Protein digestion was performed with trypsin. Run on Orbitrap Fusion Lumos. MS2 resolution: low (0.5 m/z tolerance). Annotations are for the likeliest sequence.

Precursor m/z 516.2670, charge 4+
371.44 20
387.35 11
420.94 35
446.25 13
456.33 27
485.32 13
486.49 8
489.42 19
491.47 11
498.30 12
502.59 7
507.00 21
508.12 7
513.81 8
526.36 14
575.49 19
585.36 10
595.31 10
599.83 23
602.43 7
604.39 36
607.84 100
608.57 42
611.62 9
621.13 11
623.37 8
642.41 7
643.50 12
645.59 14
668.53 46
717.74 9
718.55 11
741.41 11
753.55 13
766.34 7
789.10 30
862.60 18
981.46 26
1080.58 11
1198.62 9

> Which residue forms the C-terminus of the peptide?
Arginine, i.e. R.

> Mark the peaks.
607.84 y18^3 | 668.53 y13^2 | 604.39 y6 | 420.94 y8^2 | 789.10 y16^2 | 599.83 y12^2 | 371.44 y7^2 | 489.42 y5 | 575.49 y17^3 | 862.60 y17^2 | 526.36 y16^3 | 645.59 y19^3 | 446.25 y13^3 | 753.55 y15^2 | 741.41 y7 | 717.74 y14^2 | 1198.62 y12 | 513.81 y10^2 | 502.59 y15^3

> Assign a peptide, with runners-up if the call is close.
KLPFAAVHGDADVHDGGVTR - 0.99

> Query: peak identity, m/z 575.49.
The peak at m/z 575.49 is y17^3: the last 17 residues (FAAVHGDADVHDGGVTR), charge 3+.

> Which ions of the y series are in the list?
y5, y6, y7, y8, y10, y12, y13, y14, y15, y16, y17, y18 and y19.

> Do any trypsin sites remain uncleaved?
missed=1; after K1.

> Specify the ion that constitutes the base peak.
The ion y18^3 gives the peak at m/z 607.84; it corresponds to the last 18 residues (PFAAVHGDADVHDGGVTR), charge 3+.